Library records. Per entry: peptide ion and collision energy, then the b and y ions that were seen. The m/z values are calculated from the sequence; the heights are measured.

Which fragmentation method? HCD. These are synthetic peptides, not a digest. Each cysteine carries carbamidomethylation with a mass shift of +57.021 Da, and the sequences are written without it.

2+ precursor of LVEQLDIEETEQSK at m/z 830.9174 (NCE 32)
1547.744; 2 (y13+) | 1448.675; 28 (y12+) | 1319.633; 16 (y11+) | 1191.574; 58 (y10+)
1078.490; 100 (y9+) | 963.463; 48 (y8+) | 850.379; 73 (y7+) | 811.456; 1 (b7+)
721.336; 37 (y6+) | 698.372; 10 (b6+) | 660.320; 1 (y11++) | 592.294; 40 (y5+)
583.345; 8 (b5+) | 491.246; 20 (y4+) | 482.235; 1 (y8++) | 470.261; 26 (b4+)
362.203; 23 (y3+) | 342.202; 22 (b3+) | 234.145; 18 (y2+) | 213.160; 71 (b2+)
147.113; 5 (y1+)

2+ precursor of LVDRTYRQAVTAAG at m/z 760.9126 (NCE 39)
1037.537; 24 (y10+) | 936.490; 15 (y9+) | 904.500; 10 (b7+) | 773.426; 10 (y8+)
748.399; 17 (b6+) | 723.397; 8 (b13++) | 704.371; 8 (y13++) | 687.878; 18 (b12++)
654.836; 6 (y12++) | 652.359; 33 (b11++) | 601.836; 15 (b10++) | 597.323; 100 (y11++)
585.336; 10 (b5+) | 552.301; 21 (b9++) | 516.783; 15 (b8++) | 484.288; 21 (b4+)
452.754; 60 (b7++) | 328.187; 5 (b3+) | 319.161; 4 (y4+) | 218.114; 11 (y3+)
213.160; 43 (b2+) | 147.076; 47 (y2+)

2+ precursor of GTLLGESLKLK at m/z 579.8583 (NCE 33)
1012.604; 7 (b10+) | 1000.640; 8 (y9+) | 887.556; 48 (y8+) | 774.472; 100 (y7+)
717.451; 9 (y6+) | 588.408; 13 (y5+) | 501.376; 3 (y4+) | 500.824; 8 (y9++)
444.282; 11 (y8++) | 388.292; 13 (y3+) | 387.740; 3 (y7++) | 385.245; 4 (b4+)
272.160; 18 (b3+) | 260.197; 14 (y2+) | 159.076; 7 (b2+) | 147.113; 16 (y1+)

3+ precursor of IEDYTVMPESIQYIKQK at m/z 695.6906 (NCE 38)
1364.724; 22 (y11+) | 1233.684; 100 (y10+) | 1136.631; 17 (y9+) | 1007.588; 30 (y8+)
920.556; 14 (y7+) | 807.472; 21 (y6+) | 682.866; 12 (y11++) | 679.414; 34 (y5+)
617.346; 42 (y10++) | 568.819; 7 (y9++) | 516.350; 30 (y4+) | 403.266; 58 (y3+)
358.161; 49 (b3+) | 275.171; 29 (y2+) | 243.134; 80 (b2+) | 147.113; 42 (y1+)

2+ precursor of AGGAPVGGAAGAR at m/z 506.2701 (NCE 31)
940.496; 1 (y12+) | 883.474; 2 (y11+) | 826.453; 1 (y10+) | 755.416; 100 (y9+)
658.363; 19 (y8+) | 559.295; 64 (y7+) | 510.267; 1 (b7+) | 502.273; 8 (y6+)
453.246; 3 (b6+) | 445.252; 2 (y5+) | 413.730; 3 (y10++) | 378.212; 62 (y9++)
374.215; 3 (y4+) | 354.177; 3 (b5+) | 303.178; 2 (y3+) | 257.124; 15 (b4+)
186.087; 40 (b3+) | 175.119; 3 (y1+) | 129.066; 3 (b2+)

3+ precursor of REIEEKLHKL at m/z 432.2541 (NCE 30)
1035.558; 4 (b8+) | 898.499; 14 (b7+) | 785.415; 21 (b6+) | 767.477; 5 (y6+)
657.320; 57 (b5+) | 638.435; 10 (y5+) | 582.330; 50 (b9++) | 528.278; 100 (b4+)
518.283; 97 (b8++) | 510.340; 24 (y4+) | 449.753; 10 (b7++) | 399.235; 49 (b3+)
397.256; 30 (y3+) | 384.242; 13 (y6++) | 319.721; 10 (y5++) | 286.151; 26 (b2+)
260.197; 34 (y2+) | 255.674; 3 (y4++) | 132.102; 25 (y1+)

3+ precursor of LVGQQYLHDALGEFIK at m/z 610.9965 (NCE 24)
1433.742; 1 (y12+) | 1424.717; 1 (b13+) | 1305.684; 1 (y11+) | 1142.620; 1 (y10+)
1125.569; 1 (b10+) | 1029.536; 2 (y9+) | 892.477; 2 (y8+) | 859.449; 12 (y15++)
809.915; 100 (y14++) | 786.396; 1 (b14++) | 781.404; 2 (y13++) | 777.451; 1 (y7+)
717.375; 4 (y12++) | 712.862; 1 (b13++) | 706.413; 1 (y6+) | 689.362; 1 (b6+)
653.346; 2 (y11++) | 619.830; 1 (b11++) | 593.329; 2 (y5+) | 571.814; 1 (y10++)
563.288; 1 (b10++) | 536.308; 1 (y4+) | 527.769; 1 (b9++) | 526.298; 1 (b5+)
515.272; 2 (y9++) | 470.256; 1 (b8++) | 407.265; 1 (y3+) | 398.240; 1 (b4+)
353.710; 1 (y6++) | 270.181; 1 (b3+) | 260.197; 1 (y2+) | 213.160; 18 (b2+)
147.113; 1 (y1+)

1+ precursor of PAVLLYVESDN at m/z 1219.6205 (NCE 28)
1087.567; 13 (b10+) | 1051.531; 1 (y9+) | 972.540; 8 (b9+) | 952.462; 3 (y8+)
885.508; 28 (b8+) | 839.378; 5 (y7+) | 756.465; 38 (b7+) | 726.294; 11 (y6+)
657.397; 100 (b6+) | 563.231; 5 (y5+) | 494.334; 77 (b5+) | 464.162; 6 (y4+)
381.250; 74 (b4+) | 335.120; 3 (y3+) | 268.166; 48 (b3+) | 248.088; 2 (y2+)
169.097; 10 (b2+) | 133.061; 2 (y1+)

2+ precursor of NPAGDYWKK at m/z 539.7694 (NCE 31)
964.489; 12 (y8+) | 867.436; 40 (y7+) | 804.331; 2 (b7+) | 796.399; 64 (y6+)
739.377; 7 (y5+) | 624.350; 15 (y4+) | 618.252; 2 (b6+) | 482.748; 100 (y8++)
461.287; 3 (y3+) | 434.222; 9 (y7++) | 283.140; 8 (b3+) | 275.208; 9 (y2+)
212.103; 27 (b2+) | 147.113; 13 (y1+)

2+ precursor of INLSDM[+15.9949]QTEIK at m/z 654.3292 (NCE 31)
1194.567; 14 (y10+) | 1080.524; 38 (y9+) | 967.440; 72 (y8+) | 880.408; 24 (y7+)
765.381; 13 (y6+) | 618.346; 3 (y5+) | 540.766; 8 (y9++) | 490.287; 11 (y4+)
484.224; 3 (y8++) | 389.239; 5 (y3+) | 341.218; 10 (b3+) | 260.197; 11 (y2+)
228.134; 100 (b2+) | 147.113; 15 (y1+)

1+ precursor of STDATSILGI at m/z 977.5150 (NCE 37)
476.199; 13 (b5+) | 375.151; 56 (b4+) | 304.114; 100 (b3+) | 302.207; 13 (y3+)
189.123; 15 (y2+) | 189.087; 32 (b2+)